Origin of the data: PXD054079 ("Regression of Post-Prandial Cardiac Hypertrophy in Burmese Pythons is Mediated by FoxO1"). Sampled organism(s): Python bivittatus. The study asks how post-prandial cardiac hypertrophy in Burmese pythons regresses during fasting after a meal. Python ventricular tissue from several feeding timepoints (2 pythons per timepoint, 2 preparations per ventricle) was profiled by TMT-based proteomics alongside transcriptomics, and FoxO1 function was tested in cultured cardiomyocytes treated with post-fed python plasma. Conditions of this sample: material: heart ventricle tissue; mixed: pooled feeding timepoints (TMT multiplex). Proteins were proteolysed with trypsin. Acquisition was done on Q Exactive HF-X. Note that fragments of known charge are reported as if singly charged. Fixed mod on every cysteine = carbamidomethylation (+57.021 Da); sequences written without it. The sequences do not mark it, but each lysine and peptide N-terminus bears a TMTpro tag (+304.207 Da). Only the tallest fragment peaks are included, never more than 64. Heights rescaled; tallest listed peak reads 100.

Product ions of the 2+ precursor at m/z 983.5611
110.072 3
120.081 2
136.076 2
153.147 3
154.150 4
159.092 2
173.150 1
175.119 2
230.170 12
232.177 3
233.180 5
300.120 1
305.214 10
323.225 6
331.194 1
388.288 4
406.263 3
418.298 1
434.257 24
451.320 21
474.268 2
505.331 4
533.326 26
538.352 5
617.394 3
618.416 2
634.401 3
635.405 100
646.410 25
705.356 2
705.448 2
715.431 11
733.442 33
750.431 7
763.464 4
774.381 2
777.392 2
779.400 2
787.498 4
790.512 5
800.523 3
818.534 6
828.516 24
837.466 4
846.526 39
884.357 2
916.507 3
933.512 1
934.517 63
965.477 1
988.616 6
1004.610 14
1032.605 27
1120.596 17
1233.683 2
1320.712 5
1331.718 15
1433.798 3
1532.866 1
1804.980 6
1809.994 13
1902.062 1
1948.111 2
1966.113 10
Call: EVLSLWPSDPSK
Estimated confidence: near certain, 99%
Chemical formula: C78[13C]14H146N16[15N]4O26
Monoisotopic mass: 1965.1068 Da
Mass error: +0.4 ppm
Cleavages seen: 11 of 11
From protein: Phosphoribosylformylglycinamidine synthase (PFAS, A0A9F2RF17)
Location: 278-289
Residues the ladder does not order: none
Peak labels: [(451.32, "y1+"), (538.35, "y2+"), (635.41, "y3+"), (750.43, "y4+"), (837.47, "y5+"), (934.52, "y6+"), (1120.60, "y7+"), (1233.68, "y8+"), (1320.71, "y9+"), (1433.80, "y10+"), (1532.87, "y11+"), (434.26, "b1+"), (533.33, "b2+"), (646.41, "b3+"), (733.44, "b4+"), (846.53, "b5+"), (1032.61, "b6+"), (1331.72, "b9+"), (617.39, "y3-H2O+"), (916.51, "y6-H2O+"), (715.43, "b4-H2O+"), (828.52, "b5-H2O+"), (406.26, "a1+"), (505.33, "a2+"), (618.42, "a3+"), (705.45, "a4+"), (818.53, "a5+"), (1004.61, "a6+"), (1966.11, "precursor+"), (300.12, "PSD internal"), (159.09, "imm. W"), (305.21, "whole tag")]